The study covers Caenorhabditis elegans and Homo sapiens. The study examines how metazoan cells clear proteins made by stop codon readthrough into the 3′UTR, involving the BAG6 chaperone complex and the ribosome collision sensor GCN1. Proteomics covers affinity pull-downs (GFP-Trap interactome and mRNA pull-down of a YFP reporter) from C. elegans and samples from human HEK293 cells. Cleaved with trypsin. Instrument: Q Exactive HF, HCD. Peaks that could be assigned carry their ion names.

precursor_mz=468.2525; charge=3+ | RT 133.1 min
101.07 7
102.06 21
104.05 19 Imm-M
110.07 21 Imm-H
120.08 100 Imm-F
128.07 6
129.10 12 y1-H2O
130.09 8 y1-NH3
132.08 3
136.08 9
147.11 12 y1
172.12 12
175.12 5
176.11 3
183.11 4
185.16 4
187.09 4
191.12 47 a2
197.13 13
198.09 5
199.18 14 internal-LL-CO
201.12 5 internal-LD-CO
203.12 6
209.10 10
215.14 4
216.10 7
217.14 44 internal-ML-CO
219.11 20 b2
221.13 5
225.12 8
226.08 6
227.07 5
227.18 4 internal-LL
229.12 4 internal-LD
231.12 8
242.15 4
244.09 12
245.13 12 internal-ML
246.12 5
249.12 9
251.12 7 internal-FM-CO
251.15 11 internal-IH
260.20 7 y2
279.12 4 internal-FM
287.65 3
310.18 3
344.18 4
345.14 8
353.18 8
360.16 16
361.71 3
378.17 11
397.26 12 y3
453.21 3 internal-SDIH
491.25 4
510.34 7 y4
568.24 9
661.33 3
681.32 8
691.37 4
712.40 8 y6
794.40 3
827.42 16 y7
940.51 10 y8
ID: AFMLLDSDIHLK
Match probability: 99%
Alternatives: none
Mods: none | Molecular formula: C64H103N15O18S | Precursor error: +2.2 ppm | Intensity explained: 60% | Taxon: Caenorhabditis elegans | Observed mass: 1401.736 Da